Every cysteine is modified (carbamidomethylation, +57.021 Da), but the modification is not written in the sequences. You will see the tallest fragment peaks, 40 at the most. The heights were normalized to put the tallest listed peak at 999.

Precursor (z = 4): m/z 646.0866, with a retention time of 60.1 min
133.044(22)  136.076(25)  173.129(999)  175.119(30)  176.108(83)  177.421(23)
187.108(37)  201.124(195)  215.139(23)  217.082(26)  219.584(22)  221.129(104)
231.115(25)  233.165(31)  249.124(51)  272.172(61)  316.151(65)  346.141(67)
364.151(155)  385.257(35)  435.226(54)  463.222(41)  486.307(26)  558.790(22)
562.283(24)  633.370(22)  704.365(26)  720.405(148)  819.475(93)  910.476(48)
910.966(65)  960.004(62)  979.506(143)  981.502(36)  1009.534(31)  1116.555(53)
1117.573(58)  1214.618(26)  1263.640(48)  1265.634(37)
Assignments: y1 175.119, y2 272.172, y3 385.257, y4 486.307, y5 633.370, y6 720.405, y7 819.475, y8 979.506, y9 1116.555, y9(2+) 558.790, y10 1263.640, y15(2+) 910.476, y16(2+) 960.004, y17(2+) 1009.534, y19(2+) 1117.573, b2 201.124, a2 173.129, VS internal 187.108, TL internal 215.139, TD internal 217.082, FT-CO internal 221.129, FT-H2O internal 231.115, FT internal 249.124, TDV internal 316.151, FTD-H2O internal 346.141, FTD internal 364.151, VSFT internal 435.226, FTDV internal 463.222, immonium C(cam) 133.044
Potential peptides:
1) SLFTDVVAEKDLFHCVSFTLPR [99%]
Mods: only the fixed ones
Calculated monoisotopic mass: 2580.3046 Da
Error: +4.9 ppm
Intensity explained: 87%
From protein: Alpha-2-macroglobulin (A2M, Q7SIH1)
Position in protein: 72-93
Taxon: Bos taurus
Stretches of unproven order: S1-L2, T4-D5, A8-L12

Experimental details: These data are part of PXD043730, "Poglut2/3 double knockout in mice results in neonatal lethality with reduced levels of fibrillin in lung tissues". This one is from Mus musculus. The sample was digested using trypsin. Acquisition: HCD on Q Exactive.